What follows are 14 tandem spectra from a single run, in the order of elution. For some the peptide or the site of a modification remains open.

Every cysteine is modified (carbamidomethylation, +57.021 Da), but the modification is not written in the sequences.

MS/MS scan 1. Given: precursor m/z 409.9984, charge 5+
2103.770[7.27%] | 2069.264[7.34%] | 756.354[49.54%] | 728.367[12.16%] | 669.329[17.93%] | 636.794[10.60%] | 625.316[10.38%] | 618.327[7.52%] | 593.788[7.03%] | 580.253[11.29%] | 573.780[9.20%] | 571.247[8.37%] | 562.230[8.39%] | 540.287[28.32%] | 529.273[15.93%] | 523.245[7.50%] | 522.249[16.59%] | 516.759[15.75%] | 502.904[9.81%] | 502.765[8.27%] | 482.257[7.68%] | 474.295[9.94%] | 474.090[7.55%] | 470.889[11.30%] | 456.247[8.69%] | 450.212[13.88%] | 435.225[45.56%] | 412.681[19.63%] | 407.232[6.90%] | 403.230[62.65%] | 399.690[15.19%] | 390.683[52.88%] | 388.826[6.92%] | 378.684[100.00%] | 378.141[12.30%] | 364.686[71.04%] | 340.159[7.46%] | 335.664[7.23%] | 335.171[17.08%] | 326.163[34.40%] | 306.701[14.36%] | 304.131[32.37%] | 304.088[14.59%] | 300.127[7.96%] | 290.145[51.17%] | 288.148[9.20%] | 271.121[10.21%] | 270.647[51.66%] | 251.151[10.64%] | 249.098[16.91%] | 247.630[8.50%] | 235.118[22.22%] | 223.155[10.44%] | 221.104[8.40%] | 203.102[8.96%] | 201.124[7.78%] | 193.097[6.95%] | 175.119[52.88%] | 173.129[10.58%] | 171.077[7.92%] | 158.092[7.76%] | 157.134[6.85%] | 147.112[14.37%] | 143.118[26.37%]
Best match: MRFSPHIYNTEEHIDR at M+1, 0.98
PTMs: none | Theoretical neutral mass: 2043.9585 Da | Matched intensity: 57% | Order not shown by the fragments: M1-R2, F3-S4, P5-H6, I7-Y8
Identified fragments:
378.684 b6++
403.230 y3
175.119 y1
390.683 y6-H2O++
270.647 y4++
290.145 y2
756.354 b6
326.163 y5-H2O++
540.287 y4
235.118 int. PH
669.329 y5
335.171 y5++
522.249 b4
516.759 b8++
399.690 y6++
450.212 y7++
728.367 a6
580.253 y9-NH3++
251.151 int. HI
636.794 y10-NH3++
223.155 int. HI-CO
271.121 b2-NH3
288.148 b2
573.780 b9++
158.092 y1-NH3

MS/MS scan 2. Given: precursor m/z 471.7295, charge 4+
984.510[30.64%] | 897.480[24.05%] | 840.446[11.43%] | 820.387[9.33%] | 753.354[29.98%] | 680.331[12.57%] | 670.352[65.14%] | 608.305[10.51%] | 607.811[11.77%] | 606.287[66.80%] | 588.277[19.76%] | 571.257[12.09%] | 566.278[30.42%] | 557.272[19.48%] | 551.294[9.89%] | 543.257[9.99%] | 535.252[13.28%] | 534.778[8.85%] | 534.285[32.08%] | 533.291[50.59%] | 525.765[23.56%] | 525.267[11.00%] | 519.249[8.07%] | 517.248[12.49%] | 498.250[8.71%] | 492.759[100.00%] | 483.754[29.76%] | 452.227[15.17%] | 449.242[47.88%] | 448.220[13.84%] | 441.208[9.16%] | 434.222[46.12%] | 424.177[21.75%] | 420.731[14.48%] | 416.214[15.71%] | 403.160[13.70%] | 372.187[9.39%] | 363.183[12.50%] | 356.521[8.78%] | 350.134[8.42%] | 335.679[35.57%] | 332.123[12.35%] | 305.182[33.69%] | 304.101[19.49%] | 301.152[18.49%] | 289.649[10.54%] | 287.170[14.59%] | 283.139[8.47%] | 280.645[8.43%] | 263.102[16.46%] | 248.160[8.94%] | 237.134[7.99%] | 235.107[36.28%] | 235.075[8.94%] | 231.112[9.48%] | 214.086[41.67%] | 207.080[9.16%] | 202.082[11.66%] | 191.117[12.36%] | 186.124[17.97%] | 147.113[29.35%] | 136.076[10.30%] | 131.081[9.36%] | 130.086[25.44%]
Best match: no confident match

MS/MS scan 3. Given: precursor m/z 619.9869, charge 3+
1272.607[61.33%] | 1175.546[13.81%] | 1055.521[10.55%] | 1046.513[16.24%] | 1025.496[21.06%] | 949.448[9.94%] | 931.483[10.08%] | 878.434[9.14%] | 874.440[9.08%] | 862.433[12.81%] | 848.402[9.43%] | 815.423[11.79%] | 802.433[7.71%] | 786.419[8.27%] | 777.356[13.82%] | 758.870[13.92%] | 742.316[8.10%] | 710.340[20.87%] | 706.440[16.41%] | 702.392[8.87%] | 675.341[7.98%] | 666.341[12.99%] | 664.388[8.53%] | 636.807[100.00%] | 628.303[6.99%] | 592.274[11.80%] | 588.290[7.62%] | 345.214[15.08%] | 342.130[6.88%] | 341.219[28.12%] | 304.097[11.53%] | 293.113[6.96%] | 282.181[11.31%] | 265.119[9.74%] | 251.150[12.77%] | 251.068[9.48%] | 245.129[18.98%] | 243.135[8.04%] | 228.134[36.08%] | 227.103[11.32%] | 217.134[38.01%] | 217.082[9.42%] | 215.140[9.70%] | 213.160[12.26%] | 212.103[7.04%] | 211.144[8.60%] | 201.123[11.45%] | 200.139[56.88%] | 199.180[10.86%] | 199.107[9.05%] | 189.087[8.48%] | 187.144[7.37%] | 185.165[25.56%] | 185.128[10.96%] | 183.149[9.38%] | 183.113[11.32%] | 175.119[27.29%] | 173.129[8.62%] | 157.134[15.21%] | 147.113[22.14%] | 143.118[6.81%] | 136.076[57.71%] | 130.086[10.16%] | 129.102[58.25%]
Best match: NLLPFPEDEEEQKIR at M+1, 0.99
PTMs: none | Theoretical neutral mass: 1855.9316 Da | Matched intensity: 47% | Order not shown by the fragments: N1-L2, E10-I14
Identified fragments:
636.807 y10++
1272.607 y10
200.139 a2
217.134 int. PF-CO
228.134 b2
341.219 b3
175.119 y1
710.340 y11++
245.129 int. PF
1046.513 y8
758.870 y12++
1175.546 y9
227.103 int. PE
931.483 y7
183.149 int. LP-CO
199.107 int. PE-CO
211.144 int. LP
664.388 b6-H2O
802.433 y6
628.303 y10-NH3++
342.130 int. PED

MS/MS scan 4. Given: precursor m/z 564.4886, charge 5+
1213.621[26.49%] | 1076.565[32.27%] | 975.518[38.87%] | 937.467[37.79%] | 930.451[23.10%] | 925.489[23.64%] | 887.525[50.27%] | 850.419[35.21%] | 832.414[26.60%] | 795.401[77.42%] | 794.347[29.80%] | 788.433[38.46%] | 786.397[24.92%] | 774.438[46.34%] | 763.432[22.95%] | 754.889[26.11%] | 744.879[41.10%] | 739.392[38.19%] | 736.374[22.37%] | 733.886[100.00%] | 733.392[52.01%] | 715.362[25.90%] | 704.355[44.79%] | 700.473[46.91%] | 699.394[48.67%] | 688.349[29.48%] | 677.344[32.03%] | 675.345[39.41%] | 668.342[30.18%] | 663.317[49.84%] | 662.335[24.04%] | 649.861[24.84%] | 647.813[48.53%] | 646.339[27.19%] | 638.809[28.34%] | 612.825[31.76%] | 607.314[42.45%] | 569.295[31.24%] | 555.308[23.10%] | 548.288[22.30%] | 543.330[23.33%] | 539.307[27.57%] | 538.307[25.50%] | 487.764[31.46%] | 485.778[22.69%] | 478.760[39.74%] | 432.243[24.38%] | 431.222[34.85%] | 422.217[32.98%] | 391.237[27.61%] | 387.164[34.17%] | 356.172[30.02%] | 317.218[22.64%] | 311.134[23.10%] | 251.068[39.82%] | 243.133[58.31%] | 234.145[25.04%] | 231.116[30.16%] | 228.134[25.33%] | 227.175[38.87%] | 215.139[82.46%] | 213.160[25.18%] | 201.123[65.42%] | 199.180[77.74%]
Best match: AFHPAHVTIYATTLEDLSEKDIMSK at M+1, 0.90
PTMs: none | Theoretical neutral mass: 2816.4055 Da | Matched intensity: 18% | Order not shown by the fragments: A1-H3, P4-T8, A11-T13, E15-L17, S18-M23, S24-K25
Identified fragments:
647.813 y11++
704.355 y12++
478.760 b9-H2O++
937.467 y8
431.222 b8++
422.217 b8-H2O++
487.764 b9++
569.295 b10++
356.172 b3
638.809 y11-H2O++
646.339 b12-H2O++
234.145 y2

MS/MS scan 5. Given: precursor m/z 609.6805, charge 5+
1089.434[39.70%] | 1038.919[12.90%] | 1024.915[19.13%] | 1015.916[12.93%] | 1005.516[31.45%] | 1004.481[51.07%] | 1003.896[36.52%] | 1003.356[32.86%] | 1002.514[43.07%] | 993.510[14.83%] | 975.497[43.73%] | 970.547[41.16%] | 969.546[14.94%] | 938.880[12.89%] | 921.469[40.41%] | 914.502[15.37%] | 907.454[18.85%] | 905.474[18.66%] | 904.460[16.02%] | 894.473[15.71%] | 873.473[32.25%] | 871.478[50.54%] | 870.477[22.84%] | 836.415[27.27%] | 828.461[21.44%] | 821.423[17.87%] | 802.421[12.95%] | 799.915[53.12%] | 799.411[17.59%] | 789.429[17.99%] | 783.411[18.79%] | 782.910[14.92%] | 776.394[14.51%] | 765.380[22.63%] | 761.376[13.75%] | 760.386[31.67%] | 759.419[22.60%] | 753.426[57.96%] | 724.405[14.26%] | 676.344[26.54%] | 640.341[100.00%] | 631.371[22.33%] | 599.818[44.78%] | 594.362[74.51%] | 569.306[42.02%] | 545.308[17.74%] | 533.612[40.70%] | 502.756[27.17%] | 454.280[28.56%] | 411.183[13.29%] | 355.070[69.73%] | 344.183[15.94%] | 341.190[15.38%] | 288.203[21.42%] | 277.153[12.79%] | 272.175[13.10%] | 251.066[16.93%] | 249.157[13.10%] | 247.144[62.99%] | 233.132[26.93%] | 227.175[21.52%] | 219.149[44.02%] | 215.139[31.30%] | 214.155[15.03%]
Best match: TANEM(+15.99)RDDYYFAHTTSEEILADLGHK at M+1, 0.85; or other, 0.15
PTMs: oxidation on M5 | Theoretical neutral mass: 3042.3665 Da | Matched intensity: 18% | Order not shown by the fragments: T1-E17, G24-K26
Identified fragments:
640.341 y6
753.426 y7
569.306 y5
1089.434 b18++
454.280 y4
1024.915 b17++
341.190 y3
802.421 y15-H2O++
1015.916 b17-H2O++

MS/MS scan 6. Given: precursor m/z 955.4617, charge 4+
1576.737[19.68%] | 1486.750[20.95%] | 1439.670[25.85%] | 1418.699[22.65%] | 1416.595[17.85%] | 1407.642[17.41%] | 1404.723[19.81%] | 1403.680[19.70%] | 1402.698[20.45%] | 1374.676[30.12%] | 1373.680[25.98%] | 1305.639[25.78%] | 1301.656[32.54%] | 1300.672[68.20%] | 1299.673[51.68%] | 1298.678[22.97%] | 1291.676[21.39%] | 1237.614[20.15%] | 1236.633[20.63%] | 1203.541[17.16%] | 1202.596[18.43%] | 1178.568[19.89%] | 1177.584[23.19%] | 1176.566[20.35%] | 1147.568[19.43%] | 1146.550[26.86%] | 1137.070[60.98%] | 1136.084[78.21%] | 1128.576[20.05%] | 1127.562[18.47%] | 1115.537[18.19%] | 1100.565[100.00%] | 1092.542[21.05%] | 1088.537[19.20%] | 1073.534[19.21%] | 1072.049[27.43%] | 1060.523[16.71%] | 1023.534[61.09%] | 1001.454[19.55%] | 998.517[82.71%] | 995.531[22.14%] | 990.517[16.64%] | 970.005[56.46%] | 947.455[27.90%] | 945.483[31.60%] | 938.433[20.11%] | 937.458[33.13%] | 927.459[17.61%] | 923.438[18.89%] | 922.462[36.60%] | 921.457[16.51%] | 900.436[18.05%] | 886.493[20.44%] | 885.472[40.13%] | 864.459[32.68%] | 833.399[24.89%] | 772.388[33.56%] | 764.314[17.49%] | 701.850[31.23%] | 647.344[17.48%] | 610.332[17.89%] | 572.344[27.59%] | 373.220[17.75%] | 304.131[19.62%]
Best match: SAQEGYQGYSFDTIAGFGPNGAIIHYRPEESTNLK at M+1, 0.90
PTMs: none | Theoretical neutral mass: 3816.8020 Da | Matched intensity: 37% | Order not shown by the fragments: S1-Q7, G8-Y9, S10-F11, D12-I14, P19-N20, G21-I23, Y26-K35
Identified fragments:
1100.565 y20++
998.517 y18++
1136.084 y21++
1300.672 y24++
970.005 y17++
864.459 y15++
945.483 y26+++
1374.676 y11 iso1
1072.049 y19++
1373.680 y11
1291.676 y24-H2O++
1486.750 y12
1236.633 y10
1127.562 y21-NH3++
900.436 y8-NH3
1416.595 b13-H2O
764.314 b7

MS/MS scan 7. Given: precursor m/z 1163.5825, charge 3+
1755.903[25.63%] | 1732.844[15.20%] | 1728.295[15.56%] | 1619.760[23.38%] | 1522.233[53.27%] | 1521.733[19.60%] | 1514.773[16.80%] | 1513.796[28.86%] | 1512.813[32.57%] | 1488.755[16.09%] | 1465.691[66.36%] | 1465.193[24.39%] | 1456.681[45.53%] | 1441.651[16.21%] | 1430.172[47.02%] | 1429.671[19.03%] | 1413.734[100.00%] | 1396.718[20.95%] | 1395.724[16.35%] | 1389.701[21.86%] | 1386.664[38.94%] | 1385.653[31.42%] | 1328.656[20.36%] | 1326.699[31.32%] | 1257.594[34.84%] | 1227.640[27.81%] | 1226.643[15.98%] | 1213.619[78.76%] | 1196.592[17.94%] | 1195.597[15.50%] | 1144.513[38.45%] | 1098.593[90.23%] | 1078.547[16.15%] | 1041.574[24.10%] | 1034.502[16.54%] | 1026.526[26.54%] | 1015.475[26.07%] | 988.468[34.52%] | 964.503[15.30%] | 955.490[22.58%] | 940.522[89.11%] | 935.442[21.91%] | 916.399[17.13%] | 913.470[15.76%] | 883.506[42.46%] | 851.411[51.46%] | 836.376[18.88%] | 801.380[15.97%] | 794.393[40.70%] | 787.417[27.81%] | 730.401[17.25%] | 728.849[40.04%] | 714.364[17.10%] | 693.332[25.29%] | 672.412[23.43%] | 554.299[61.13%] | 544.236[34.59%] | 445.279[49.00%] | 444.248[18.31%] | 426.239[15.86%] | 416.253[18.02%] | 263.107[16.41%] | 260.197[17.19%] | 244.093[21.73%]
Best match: SDQNVKEDVELQAYLNEVSLDGTGPNGGIGQIK at M+1, 0.99
PTMs: none | Theoretical neutral mass: 3486.7114 Da | Matched intensity: 64% | Order not shown by the fragments: S1-V5, K6-E7, N16-E17, P25-N26, G30-Q31, I32-K33
Identified fragments:
1413.734 y15
1098.593 y12
940.522 y10
1213.619 y13
1465.691 b28++
1522.233 b29++
445.279 y4
1456.681 b13
883.506 y9
728.849 b13++
1386.664 b12 iso1
1144.513 b10
1257.594 b11
544.236 b5
988.468 b17++
1512.813 y16
1385.653 b12
1326.699 y14
1513.796 y29-NH3++
1015.475 b9
1755.903 y18
693.332 b12++
1041.574 y11
672.412 y7
1619.760 b14
244.093 int. DQ
1396.718 y15-NH3
1196.592 y13-NH3
260.197 y2
916.399 b8
1395.724 y15-H2O
801.380 b7
1195.597 y13-H2O
1732.844 b15

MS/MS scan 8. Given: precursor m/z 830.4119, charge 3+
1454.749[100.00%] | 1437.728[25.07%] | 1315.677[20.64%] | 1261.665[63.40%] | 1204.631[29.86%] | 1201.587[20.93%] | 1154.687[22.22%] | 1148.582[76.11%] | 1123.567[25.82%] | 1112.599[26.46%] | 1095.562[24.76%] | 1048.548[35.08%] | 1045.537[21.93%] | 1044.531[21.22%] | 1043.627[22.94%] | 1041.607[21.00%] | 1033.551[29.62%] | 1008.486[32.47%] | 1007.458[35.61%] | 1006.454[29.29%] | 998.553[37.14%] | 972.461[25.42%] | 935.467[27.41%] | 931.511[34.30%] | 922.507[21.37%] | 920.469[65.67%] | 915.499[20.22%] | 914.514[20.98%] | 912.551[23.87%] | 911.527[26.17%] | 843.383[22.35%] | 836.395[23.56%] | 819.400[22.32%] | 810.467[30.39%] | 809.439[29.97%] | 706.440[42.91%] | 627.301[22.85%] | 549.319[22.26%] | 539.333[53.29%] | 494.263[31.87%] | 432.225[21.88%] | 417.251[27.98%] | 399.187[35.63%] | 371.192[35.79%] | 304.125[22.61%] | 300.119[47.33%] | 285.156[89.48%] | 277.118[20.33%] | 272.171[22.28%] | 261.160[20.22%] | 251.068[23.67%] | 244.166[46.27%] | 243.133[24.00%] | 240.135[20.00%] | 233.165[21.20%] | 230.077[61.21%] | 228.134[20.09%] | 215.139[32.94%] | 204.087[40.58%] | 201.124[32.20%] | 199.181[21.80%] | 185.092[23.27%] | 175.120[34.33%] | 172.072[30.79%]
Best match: NGLFIYFEDNAGVIVNNKGEM(+15.99)K at M+1, 0.90
PTMs: oxidation on M21 | Theoretical neutral mass: 2487.2104 Da | Matched intensity: 15% | Order not shown by the fragments: N1-G2, Y6-A11, G12-V13, N16-K22
Identified fragments:
285.156 b3
1048.548 y9
172.072 b2
1204.631 y11
935.467 y8
972.461 y17++
836.395 y7
432.225 b4
277.118 y2-NH3

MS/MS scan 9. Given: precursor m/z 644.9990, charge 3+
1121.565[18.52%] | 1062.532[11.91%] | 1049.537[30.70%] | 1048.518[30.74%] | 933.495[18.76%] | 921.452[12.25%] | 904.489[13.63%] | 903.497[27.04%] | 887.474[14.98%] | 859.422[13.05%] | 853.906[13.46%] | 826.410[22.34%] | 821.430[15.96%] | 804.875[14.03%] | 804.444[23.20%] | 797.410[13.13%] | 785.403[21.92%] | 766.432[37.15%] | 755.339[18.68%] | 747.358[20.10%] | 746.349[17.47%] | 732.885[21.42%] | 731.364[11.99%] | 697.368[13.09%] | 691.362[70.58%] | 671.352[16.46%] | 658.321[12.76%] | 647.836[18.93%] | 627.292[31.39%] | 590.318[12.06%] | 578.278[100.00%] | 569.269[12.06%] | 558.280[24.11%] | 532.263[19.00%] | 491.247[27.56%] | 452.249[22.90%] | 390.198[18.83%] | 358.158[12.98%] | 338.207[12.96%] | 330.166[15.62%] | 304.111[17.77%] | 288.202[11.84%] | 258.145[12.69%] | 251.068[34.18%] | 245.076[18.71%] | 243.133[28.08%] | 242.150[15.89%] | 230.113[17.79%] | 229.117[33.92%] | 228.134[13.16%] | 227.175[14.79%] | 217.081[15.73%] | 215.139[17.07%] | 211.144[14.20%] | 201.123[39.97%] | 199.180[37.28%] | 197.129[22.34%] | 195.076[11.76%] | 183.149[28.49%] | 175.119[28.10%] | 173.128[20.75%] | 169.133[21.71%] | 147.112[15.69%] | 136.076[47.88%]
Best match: VESELLNVDELISTNEK at M+1, 0.99
PTMs: none | Theoretical neutral mass: 1930.9735 Da | Matched intensity: 34% | Order not shown by the fragments: V1-E2, S3-L5, N15-E16
Identified fragments:
578.278 y5
691.362 y6
201.123 a2
229.117 b2
1048.518 y9
491.247 y4
558.280 b5
804.444 y7
785.403 b7
390.198 y3
933.495 y8
671.352 b6
147.112 y1
330.166 int. SEL
358.158 int. DEL
258.145 y2-H2O

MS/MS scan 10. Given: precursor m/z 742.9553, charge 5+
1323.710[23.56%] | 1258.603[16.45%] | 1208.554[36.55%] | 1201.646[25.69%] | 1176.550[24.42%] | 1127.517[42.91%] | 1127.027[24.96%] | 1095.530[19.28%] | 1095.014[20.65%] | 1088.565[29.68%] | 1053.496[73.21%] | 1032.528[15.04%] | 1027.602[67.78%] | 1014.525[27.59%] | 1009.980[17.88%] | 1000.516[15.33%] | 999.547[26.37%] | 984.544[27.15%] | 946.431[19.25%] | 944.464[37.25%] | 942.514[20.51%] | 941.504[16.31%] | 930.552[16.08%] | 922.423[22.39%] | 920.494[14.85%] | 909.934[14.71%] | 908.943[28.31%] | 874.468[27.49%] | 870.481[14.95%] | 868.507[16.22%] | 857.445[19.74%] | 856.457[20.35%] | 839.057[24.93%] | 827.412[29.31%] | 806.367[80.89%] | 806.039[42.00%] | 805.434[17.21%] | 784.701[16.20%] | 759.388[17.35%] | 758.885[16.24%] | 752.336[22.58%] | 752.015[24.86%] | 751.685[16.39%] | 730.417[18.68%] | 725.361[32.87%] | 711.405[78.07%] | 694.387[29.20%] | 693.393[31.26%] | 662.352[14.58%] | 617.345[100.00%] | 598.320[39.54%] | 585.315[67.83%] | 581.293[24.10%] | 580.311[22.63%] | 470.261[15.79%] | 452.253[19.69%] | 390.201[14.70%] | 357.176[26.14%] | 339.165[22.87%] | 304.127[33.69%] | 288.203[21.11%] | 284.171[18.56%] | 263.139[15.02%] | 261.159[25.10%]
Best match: QINLELYASYVYM(+15.99)SMAYHFDRDDVALPGFHK at M+1, 0.98
PTMs: oxidation on M13 | Theoretical neutral mass: 3708.7381 Da | Matched intensity: 60% | Order not shown by the fragments: Q1-E5, F19-D23, V24-L26, P27-F29, H30-K31
Identified fragments:
806.367 y20+++ iso1
711.405 b6
1053.496 y18++
585.315 y5
806.039 y20+++
598.320 b5
944.464 y16++
1208.554 y20++
693.393 b6-H2O
827.412 y14++
694.387 b6-NH3
908.943 y15++
1014.525 b9-H2O
874.468 b7
357.176 int. NLE
1127.027 y19++
839.057 y21+++
752.015 y19+++ iso1
1176.550 y20-CH4SO++
581.293 b5-NH3
339.165 b3-NH3
580.311 b5-H2O
922.423 y23+++
1095.014 y19-CH4SO++
856.457 b7-H2O
857.445 b7-NH3
452.253 b4-NH3
284.171 y2
1009.980 y17++
759.388 y13++ iso1
751.685 y19+++
758.885 y13++
868.507 y8
470.261 int. INLE
1032.528 b9
263.139 int. YV

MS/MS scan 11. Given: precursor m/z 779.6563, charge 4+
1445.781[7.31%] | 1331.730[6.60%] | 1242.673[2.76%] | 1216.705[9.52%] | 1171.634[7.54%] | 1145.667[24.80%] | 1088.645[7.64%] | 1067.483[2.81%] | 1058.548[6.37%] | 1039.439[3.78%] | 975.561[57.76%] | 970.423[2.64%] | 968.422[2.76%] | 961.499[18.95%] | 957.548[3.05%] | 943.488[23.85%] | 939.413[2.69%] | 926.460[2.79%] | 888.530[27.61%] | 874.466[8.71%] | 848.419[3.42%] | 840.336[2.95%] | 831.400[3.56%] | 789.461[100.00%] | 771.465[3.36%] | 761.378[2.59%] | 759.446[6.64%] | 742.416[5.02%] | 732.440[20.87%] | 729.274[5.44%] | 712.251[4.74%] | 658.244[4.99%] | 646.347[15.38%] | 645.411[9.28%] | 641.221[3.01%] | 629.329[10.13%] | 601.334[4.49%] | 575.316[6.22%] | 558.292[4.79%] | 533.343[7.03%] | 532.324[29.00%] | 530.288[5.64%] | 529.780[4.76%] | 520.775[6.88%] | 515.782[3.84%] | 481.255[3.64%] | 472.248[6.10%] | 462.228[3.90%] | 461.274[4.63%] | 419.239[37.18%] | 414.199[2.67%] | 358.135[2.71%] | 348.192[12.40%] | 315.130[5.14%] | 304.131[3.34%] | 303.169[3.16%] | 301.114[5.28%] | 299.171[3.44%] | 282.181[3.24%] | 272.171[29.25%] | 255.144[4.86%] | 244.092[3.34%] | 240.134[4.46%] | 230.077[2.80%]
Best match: unknown

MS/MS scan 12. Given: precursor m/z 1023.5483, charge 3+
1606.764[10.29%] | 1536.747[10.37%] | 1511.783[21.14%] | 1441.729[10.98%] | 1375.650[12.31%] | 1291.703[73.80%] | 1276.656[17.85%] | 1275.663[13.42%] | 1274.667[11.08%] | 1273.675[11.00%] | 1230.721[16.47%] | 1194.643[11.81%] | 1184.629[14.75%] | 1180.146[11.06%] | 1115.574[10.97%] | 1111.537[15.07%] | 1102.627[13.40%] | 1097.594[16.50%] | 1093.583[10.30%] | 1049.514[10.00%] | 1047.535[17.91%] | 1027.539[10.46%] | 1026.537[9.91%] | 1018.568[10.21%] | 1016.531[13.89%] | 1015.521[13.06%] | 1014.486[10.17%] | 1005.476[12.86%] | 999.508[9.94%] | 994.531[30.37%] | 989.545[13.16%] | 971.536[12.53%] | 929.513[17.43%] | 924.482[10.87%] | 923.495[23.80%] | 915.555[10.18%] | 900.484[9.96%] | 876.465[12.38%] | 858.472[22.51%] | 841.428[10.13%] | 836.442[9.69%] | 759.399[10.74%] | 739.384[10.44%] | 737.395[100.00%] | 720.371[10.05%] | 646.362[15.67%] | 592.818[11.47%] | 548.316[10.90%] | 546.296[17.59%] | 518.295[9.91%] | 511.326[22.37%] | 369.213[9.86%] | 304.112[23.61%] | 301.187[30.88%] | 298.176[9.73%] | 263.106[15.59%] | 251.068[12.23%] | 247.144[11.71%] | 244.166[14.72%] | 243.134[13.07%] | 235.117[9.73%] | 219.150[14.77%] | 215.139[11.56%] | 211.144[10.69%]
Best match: FVEGIVNVASVSLEIGYPTVASVPHSIING, 0.90
PTMs: none | Theoretical neutral mass: 3067.6230 Da | Matched intensity: 56% | Termini: one end was not made by the enzyme | Order not shown by the fragments: F1-V2, E3-I5, V6-N7, V11-I15, G16-Y17, S22-V23, P24-G30
Identified fragments:
737.395 y7
1291.703 y13
994.531 y10
923.495 y9
858.472 b8
1511.783 y15
1276.656 y13-NH3 iso2
546.296 b5
929.513 b9
1097.594 b11-H2O
646.362 y13++
219.150 a2
1184.629 b12-H2O
1016.531 b10
1275.663 y13-NH3 iso1
243.134 int. LE
1194.643 y12
247.144 b2
215.139 int. LE-CO
1274.667 y13-NH3
1273.675 y13-H2O
548.316 int. PHSII
759.399 b7
1093.583 y11
720.371 y7-NH3
999.508 b10-NH3
518.295 a5
369.213 int. PTVA
298.176 int. PTV
235.117 int. PH

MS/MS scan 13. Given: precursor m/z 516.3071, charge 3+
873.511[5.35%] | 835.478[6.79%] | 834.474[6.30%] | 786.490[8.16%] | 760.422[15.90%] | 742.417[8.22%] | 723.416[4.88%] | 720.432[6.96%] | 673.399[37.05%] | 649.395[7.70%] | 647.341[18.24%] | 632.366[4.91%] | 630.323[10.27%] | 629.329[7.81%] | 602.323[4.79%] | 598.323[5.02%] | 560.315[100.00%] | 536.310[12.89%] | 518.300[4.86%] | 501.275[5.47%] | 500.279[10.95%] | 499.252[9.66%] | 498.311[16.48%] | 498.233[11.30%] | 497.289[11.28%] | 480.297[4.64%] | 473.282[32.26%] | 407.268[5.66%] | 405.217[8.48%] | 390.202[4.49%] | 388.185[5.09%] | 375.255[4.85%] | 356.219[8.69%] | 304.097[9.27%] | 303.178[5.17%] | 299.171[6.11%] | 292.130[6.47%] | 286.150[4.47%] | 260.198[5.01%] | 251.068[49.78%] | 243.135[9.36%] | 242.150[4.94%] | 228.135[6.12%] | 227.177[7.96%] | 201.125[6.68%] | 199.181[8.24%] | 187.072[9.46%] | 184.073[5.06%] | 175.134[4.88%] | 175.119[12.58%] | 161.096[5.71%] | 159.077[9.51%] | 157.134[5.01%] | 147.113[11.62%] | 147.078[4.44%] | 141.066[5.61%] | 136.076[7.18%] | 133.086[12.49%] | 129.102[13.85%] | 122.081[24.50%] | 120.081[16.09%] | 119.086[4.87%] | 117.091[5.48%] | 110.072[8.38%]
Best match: QYILELLISGLQR at M+1, 0.99
PTMs: none | Theoretical neutral mass: 1544.8926 Da | Matched intensity: 51% | Order not shown by the fragments: Q1-Y2, G10-L11
Identified fragments:
560.315 y5
673.399 y6
473.282 y4
647.341 b5
760.422 b6
175.119 y1
500.279 b4-H2O
630.323 b5-NH3
243.135 int. LE
356.219 int. ILE
405.217 b3
199.181 int. IL-CO
742.417 b6-H2O
786.490 y7
227.177 int. IL
629.329 b5-H2O
136.076 immonium Y
201.125 int. IS
292.130 b2
299.171 int. GLQ
501.275 b4-NH3
873.511 b7
303.178 y2
388.185 b3-NH3
242.150 int. LQ
518.300 b4
286.150 y2-NH3

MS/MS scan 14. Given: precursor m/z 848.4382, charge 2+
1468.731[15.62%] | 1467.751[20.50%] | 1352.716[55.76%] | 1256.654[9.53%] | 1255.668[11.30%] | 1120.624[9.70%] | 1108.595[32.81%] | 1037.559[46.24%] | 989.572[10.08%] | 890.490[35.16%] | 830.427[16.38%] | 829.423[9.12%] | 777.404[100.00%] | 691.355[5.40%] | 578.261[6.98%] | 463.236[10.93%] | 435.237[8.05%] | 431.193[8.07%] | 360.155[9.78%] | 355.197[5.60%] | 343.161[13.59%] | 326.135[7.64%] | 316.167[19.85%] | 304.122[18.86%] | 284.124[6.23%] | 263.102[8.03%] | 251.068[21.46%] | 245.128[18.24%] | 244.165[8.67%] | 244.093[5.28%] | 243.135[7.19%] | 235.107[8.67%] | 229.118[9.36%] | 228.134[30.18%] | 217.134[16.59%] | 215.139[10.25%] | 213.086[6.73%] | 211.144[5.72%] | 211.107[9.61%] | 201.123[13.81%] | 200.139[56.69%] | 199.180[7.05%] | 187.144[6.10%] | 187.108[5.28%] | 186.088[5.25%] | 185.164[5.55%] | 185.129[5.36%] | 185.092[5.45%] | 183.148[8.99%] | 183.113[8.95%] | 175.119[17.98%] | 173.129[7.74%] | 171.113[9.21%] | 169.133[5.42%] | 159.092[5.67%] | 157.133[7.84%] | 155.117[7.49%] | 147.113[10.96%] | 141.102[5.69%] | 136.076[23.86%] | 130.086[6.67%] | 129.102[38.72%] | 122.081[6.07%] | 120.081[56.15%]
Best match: NIDPFAFLPFGFGPR at M+1, 0.99
PTMs: none | Theoretical neutral mass: 1693.8617 Da | Matched intensity: 63% | Order not shown by the fragments: N1-I2, P9-P14
Identified fragments:
777.404 y7
200.139 a2
120.081 immonium F
1352.716 y12
1037.559 y9
890.490 y8
1108.595 y10
228.134 b2
1467.751 y13
316.167 int. PFA
245.128 int. PF
175.119 y1
217.134 int. PF-CO
201.123 int. ID-CO
343.161 b3
1255.668 y11
463.236 int. PFAF
360.155 int. DPF
211.107 b2-NH3
229.118 int. ID
183.148 int. LP-CO
431.193 int. DPFA
326.135 b3-NH3
213.086 int. DP
211.144 int. LP
185.092 int. DP-CO

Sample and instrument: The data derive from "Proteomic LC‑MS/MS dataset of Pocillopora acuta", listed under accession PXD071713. organism=Pocillopora acuta. The sample: material: whole larvae (pool of 10); time: planula larva. The proteins underwent trypsin digestion. The instrument was Q Exactive HF, and the fragmentation method was HCD.